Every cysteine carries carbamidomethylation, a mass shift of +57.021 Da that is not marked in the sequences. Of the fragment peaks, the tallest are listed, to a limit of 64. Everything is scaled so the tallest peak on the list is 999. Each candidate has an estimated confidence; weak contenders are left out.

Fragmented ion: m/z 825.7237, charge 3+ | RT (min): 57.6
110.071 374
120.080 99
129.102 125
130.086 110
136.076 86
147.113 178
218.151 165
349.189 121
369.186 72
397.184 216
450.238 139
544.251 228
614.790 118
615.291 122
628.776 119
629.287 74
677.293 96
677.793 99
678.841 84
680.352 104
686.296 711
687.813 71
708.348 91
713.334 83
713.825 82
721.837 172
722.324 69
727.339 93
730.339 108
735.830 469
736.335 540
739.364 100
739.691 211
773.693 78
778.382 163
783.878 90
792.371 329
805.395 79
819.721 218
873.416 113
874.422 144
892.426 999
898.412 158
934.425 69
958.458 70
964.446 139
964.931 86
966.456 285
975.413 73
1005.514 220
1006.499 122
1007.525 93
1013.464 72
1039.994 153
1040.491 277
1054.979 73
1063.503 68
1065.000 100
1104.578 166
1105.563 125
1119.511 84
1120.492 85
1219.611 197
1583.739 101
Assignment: TGTHFWGFQGHDVIPDMVTMAK [99%]
PTMs: none; Precursor error: -0.7 ppm; Matched intensity: 75%; Measured neutral mass: 2474.149 Da; Residues whose order the peaks leave open: T1-H4, G7-F8, Q9-G10, P15-D16, M17-V18
Fragment matches: immonium H 110.07, immonium F 120.08, y1-18 129.10, y1-17 130.09, y1 147.11, y2 218.15, y3 349.19, a4 369.19, b4 397.18, y4 450.24, b5 544.25, b11^2 628.78, b12-18^2 677.29, b12-17^2 677.79, y12^2 678.84, y6 680.35, b12^2 686.30, b6 730.34, b13^2 735.83, b13^2 13C 736.34, b14^2 792.37, prec-18^3 819.72, y16^2 873.42, y8-18 874.42, y8 892.43, b16^2 898.41, b8 934.43, y17^2 966.46, y9 1005.51, b18^2 1013.46, y18^2 1039.99, y18^2 13C 1040.49, b19-18^2 1054.98, y10 1104.58, b10 1119.51, b20-18^2 1120.49, y11 1219.61, b14 1583.74

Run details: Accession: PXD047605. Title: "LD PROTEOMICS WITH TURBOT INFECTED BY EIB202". The sample originates from Scophthalmus maximus. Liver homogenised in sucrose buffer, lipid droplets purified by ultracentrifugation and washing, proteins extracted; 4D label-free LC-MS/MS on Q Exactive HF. Recorded for this sample: material: liver lipid droplets; time: 48 hours post-injection; treatment: PBS injection (control). Cleaved with trypsin. Spectra from Q Exactive HF, fragmentation method HCD.